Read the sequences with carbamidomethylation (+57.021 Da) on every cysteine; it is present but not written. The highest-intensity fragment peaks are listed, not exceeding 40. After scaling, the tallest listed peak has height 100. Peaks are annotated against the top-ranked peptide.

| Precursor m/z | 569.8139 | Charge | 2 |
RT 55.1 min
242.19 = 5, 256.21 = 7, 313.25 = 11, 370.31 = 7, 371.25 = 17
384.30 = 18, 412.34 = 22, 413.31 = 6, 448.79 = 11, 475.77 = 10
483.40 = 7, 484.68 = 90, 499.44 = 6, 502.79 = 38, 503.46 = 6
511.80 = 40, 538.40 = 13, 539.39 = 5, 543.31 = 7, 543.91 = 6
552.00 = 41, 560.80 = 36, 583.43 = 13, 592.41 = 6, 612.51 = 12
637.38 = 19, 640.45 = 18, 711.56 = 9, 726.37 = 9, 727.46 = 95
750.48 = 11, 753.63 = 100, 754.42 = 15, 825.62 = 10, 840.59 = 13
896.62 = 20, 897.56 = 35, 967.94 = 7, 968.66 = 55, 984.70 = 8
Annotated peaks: nothing assigned
Call: none found

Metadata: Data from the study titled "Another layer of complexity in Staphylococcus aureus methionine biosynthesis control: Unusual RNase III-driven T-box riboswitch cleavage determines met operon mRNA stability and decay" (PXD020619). Species of origin: Staphylococcus aureus subsp. aureus str. Newman. Protease for the digest: trypsin. Note that fragmentation was by CID. Fragments were measured at unit resolution, so match them within 0.5 m/z.